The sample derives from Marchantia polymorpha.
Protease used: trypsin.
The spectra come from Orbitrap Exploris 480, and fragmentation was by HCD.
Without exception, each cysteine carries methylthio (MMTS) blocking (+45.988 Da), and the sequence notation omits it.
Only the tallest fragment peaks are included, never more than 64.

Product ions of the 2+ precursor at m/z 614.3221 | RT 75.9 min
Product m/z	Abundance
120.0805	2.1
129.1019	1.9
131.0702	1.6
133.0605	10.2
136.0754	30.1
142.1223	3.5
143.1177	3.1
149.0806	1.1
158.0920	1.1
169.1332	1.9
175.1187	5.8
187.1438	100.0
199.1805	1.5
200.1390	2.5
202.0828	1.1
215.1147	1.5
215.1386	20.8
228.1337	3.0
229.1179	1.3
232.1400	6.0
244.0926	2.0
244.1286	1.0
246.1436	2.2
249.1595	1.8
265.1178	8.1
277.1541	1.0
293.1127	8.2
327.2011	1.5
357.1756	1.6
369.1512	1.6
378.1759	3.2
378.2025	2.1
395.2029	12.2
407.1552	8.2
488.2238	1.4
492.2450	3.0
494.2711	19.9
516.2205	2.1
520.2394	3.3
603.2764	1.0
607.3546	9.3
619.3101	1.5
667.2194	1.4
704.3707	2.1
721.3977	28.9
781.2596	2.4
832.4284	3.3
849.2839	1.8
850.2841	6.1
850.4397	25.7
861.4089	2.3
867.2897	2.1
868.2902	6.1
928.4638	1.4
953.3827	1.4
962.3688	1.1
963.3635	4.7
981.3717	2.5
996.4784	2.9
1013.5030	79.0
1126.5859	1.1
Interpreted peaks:
- 175.1187: y(1)
- 232.1400: y(2)
- 395.2029: y(3)
- 494.2711: y(4)
- 607.3546: y(5)
- 721.3977: y(6)
- 850.4397: y(7)
- 1013.5030: y(8)
- 1126.5859: y(9)
- 215.1386: b(2)
- 378.2025: b(3)
- 158.0920: y(1)-17
- 215.1147: y(2)-17
- 378.1759: y(3)-17
- 704.3707: y(6)-17
- 832.4284: y(7)-18
- 996.4784: y(8)-17
- 603.2764: b(5)-18
- 187.1438: a(2)
- 200.1390: internal-NI-28
- 228.1337: internal-NI
- 244.0926: internal-EN
- 249.1595: internal-IY-28
- 265.1178: internal-YE-28
- 277.1541: internal-IY
- 293.1127: internal-YE
- 327.2011: internal-NIV
- 357.1756: internal-ENI
- 407.1552: internal-YEN
- 520.2394: internal-IYEN
- 136.0754: immonium Y
Peptide: TIYENIVYGR, 99%
Mods: none
Theoretical neutral mass: 1226.6295 Da
Error: +0.1 ppm
Matched intensity: 84%
Cleavages seen: 9 of 9
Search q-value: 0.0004
Residues whose order the peaks leave open: none